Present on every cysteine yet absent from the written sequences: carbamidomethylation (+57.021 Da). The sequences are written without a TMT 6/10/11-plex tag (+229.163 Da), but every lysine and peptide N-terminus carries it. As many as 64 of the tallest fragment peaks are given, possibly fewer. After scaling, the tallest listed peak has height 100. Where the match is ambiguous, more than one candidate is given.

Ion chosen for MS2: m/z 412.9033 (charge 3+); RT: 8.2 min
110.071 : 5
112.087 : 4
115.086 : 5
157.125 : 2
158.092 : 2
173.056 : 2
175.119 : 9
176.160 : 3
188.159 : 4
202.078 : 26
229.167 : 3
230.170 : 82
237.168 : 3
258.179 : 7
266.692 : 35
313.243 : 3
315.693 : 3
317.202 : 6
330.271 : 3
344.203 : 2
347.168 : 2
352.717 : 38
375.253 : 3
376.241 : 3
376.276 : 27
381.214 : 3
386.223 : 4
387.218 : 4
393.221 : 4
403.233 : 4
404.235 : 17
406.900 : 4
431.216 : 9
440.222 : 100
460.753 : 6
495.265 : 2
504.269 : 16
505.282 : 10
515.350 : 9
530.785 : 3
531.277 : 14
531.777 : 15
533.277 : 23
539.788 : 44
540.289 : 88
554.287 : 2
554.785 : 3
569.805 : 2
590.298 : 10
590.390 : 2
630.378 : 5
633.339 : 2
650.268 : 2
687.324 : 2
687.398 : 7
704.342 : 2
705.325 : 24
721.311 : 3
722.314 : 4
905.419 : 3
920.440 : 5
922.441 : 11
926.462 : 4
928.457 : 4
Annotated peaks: 376.276 y1 +K | 266.692 y2++ +R | 352.717 y4++ +GD | 460.753 y6++ +SE | 317.202 b1 +S | 404.235 b2 +S | 533.277 b3 +E | 590.298 b4 +G | 705.325 b5 +D | 431.216 b6++ +R | 515.350 y2-NH3 | 258.179 y2-NH3++ | 630.378 y3-NH3 | 315.693 y3-NH3++ | 687.398 y4-NH3 | 344.203 y4-NH3++ | 386.223 b2-H2O | 376.241 a2 | 505.282 a3 | 406.900 precursor-H2O+++ | 112.087 imm R-NH3 | 230.170 tag ion
Peptide call: SSEGDRK, 99%
PTMs: only the fixed ones
Formula: C45[13C]8H91N13[15N]2O18
Monoisotopic mass: 1235.6876 Da
Intensity explained: 44%
Cleavages seen: 6 of 6

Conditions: Taxonomy: Chryseobacterium sp. P567. Experimental condition: strain: WX1; material: cells; time: 24 h; medium: doxycycline degradation medium. Enzyme used for proteolysis: trypsin. Instrument: Orbitrap Exploris 480 (fragmentation by HCD).